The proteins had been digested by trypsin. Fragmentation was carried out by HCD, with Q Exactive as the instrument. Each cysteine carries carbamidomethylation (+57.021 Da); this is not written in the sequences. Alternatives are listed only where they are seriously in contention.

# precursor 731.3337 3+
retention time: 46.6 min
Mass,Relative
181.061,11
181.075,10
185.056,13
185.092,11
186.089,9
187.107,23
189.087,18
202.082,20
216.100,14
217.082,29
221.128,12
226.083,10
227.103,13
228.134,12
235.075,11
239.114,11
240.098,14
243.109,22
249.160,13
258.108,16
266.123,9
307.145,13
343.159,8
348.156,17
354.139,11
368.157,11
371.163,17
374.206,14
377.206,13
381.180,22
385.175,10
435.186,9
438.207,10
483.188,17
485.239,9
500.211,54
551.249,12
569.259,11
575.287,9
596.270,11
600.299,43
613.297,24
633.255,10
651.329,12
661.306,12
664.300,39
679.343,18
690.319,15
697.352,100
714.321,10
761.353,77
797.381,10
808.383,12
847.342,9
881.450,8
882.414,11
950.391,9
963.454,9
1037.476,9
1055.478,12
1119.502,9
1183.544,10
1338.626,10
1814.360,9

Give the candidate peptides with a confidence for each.
NQQEIPSYLNDEPPEGSM[+15.9949]K, very high, 99%

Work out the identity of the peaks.
b2-NH3 = 226.083, b2 = 243.109, int PSY = 348.156, b3-NH3 = 354.139, b3 = 371.163, y4-CH4SO = 374.206, y3 = 381.180, y4 = 438.207, b4-NH3 = 483.188, b4 = 500.211, int PSYLN = 575.287, b5-NH3 = 596.270, y6-CH4SO = 600.299, b5 = 613.297, y6 = 664.300, y7-CH4SO = 697.352, y7 = 761.353, b7 = 797.381